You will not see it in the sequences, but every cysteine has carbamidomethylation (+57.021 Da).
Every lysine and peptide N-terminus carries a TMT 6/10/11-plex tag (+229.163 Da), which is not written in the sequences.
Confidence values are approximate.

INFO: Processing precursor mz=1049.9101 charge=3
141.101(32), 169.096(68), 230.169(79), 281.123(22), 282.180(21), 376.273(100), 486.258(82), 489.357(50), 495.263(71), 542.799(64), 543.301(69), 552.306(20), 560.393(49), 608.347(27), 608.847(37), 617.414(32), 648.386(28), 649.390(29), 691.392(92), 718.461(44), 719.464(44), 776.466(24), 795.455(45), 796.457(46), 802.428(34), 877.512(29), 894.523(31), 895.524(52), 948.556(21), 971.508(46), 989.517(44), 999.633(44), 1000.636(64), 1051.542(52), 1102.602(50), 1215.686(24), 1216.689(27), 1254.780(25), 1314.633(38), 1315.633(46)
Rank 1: VVGYFVSGCDPAIMGIGPVPAITGALK [90%]
Elemental formula: C139[13C]8H237N31[15N]2O38S2
Theoretical neutral mass: 3146.7278 Da
Precursor mass error: -6.1 ppm
Precursor neutral mass: 3146.708 Da
Order not fixed by the main ion series: V1-Y4, S7-V19, P20-I22
Fragment matches:
mz,ion
376.273,y1
489.357,y2
560.393,y3
617.414,y4
718.461,y5
999.633,y8
648.386,b4
795.455,b5
894.523,b6
282.180,int PAI
230.169,intact tag
796.457,b5 M+1

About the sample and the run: Enzyme used for proteolysis: trypsin. Fragmentation was done with HCD.